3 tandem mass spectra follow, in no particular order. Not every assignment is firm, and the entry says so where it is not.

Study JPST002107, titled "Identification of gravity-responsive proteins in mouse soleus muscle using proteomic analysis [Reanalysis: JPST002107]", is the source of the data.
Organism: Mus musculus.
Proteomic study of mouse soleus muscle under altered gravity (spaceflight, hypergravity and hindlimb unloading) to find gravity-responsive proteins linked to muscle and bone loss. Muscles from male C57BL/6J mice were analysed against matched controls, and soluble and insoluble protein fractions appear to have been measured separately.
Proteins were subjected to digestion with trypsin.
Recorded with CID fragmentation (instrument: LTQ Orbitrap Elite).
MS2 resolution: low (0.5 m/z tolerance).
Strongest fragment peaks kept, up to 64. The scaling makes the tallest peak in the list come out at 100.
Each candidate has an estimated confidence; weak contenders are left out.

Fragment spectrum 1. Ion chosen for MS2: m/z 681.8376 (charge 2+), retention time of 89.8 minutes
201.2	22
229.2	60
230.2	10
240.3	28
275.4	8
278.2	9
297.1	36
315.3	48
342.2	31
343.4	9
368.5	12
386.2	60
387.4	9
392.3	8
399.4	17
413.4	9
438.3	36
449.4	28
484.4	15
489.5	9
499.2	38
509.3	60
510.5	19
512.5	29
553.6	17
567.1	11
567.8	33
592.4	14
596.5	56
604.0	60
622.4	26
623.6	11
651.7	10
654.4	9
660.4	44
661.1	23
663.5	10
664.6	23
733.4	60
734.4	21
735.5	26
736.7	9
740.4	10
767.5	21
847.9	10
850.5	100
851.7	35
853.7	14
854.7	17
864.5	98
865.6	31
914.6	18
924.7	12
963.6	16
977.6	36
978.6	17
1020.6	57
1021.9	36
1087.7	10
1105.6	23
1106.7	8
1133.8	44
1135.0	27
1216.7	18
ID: (carb)-LTGAIMHFGNMK
Estimated confidence: good, 90%
Error: +1.6 ppm
Share of listed intensity explained: 44%
Taxon: Mus musculus
Neutral mass: 1361.661 Da
Matched peaks:
b2-H2O: 240.3
y2: 278.2
b3-H2O: 297.1
b3: 315.3
b4-H2O: 368.5
b4: 386.2
b4 iso1: 387.4
y3: 392.3
y4: 449.4
y8²⁺: 489.5
b5: 499.2
y10²⁺: 553.6
y5: 596.5
y11²⁺: 604.0
y6: 733.4
y6 iso1: 734.4
b7: 767.5
y7: 864.5
y7 iso1: 865.6
b8: 914.6
y8: 977.6
y8 iso1: 978.6
y10: 1105.6
y10 iso1: 1106.7
b11: 1216.7

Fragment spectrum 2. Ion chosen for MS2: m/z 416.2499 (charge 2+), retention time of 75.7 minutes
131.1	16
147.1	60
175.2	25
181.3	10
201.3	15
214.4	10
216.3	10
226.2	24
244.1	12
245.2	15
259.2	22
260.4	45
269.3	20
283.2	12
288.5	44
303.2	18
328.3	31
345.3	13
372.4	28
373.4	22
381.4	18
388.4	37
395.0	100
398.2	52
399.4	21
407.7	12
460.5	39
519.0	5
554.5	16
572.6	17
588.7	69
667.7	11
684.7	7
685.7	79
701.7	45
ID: (carb)-SLQSLLK
Estimated confidence: good, 85%
Error: -1.1 ppm
Share of listed intensity explained: 50%
Taxon: Mus musculus
Neutral mass: 830.485 Da
Matched peaks:
b1: 131.1
y1: 147.1
a2: 216.3
b2-H2O: 226.2
b2: 244.1
y2: 260.4
b3: 372.4
p-H2O²⁺: 407.7
y4: 460.5
b5-H2O: 554.5
b5: 572.6
y5: 588.7
b6-H2O: 667.7
y6-NH3: 684.7
b6: 685.7
y6: 701.7

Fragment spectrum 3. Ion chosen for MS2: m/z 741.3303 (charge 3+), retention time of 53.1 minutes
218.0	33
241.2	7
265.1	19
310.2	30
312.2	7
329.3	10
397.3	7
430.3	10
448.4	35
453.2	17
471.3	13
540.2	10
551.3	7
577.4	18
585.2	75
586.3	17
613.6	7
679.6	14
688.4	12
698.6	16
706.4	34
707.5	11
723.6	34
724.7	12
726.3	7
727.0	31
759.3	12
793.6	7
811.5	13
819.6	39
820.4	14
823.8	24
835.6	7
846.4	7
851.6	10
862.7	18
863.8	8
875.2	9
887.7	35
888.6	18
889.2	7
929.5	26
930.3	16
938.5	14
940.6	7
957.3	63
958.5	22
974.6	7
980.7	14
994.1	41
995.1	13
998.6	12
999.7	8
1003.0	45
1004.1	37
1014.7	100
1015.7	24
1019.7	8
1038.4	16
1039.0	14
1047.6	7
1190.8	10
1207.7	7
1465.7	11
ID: (cam)-HDC(cam)DLLREQYEEETEAK
Estimated confidence: fair, 65%
Runners-up: H(cam)DC(cam)DLLREQYEEETEAK, speculative, 20%
The doubt is over which residue is modified.
Taxon: Mus musculus
Neutral mass: 2220.969 Da
Matched peaks (best match):
y2: 218.0
b2: 310.2
y3-H2O: 329.3
y4-H2O: 430.3
y4: 448.4
y5: 577.4
b4: 585.2
b4 iso1: 586.3
y6-H2O: 688.4
y6: 706.4
y6 iso1: 707.5
b11²⁺: 759.3
b6: 811.5
y13²⁺: 819.6
b12²⁺: 823.8
y7: 835.6
b13²⁺: 887.7
b14-H2O²⁺: 929.5
b14²⁺: 938.5
y15²⁺: 957.3
b15-H2O²⁺: 994.1
y8: 998.6
y8 iso1: 999.7
b15²⁺: 1003.0
y16²⁺: 1014.7
b16²⁺: 1038.4